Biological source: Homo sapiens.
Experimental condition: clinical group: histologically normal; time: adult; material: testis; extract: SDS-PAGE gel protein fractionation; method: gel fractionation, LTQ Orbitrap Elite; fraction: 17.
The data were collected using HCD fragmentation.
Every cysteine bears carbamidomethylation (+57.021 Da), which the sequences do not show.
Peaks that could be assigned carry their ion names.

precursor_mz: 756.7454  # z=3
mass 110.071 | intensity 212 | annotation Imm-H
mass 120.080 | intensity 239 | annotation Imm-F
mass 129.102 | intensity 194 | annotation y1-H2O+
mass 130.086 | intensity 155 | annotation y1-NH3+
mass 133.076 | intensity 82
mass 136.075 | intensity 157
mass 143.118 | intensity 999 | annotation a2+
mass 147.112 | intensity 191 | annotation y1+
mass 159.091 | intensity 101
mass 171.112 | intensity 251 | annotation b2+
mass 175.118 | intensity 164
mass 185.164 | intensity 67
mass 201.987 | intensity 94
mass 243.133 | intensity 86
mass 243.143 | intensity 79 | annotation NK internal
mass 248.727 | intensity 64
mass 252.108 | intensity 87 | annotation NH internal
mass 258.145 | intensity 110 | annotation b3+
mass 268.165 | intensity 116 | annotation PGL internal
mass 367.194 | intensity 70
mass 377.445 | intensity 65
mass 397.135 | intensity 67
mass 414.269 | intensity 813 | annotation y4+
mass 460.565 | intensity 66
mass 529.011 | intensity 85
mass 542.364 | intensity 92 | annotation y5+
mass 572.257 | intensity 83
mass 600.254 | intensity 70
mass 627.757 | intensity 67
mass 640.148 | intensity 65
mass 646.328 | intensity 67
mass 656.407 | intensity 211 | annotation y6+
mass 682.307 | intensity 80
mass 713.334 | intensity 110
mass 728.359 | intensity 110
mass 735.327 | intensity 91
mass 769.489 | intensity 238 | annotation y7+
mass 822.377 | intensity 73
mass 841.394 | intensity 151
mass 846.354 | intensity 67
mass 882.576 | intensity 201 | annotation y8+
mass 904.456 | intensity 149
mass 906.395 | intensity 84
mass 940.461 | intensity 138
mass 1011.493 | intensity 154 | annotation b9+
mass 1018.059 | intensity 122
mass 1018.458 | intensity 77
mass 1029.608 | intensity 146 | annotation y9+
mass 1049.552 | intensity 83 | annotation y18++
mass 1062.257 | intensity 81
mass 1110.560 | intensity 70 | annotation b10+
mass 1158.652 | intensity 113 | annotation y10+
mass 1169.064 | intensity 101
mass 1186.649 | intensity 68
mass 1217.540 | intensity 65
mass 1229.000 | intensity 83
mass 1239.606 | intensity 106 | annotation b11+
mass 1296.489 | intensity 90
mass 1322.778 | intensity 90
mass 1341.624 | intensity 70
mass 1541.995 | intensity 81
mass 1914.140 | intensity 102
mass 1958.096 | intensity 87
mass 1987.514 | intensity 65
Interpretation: GISNFNHLQVEM[Oxidation]ILNKPGLK - 99%
Mods: oxidation on M12; Chemical formula: C101H166N28O29S; Calculated monoisotopic mass: 2267.2096 Da; Matched intensity: 56%; Measured neutral mass: 2267.214 Da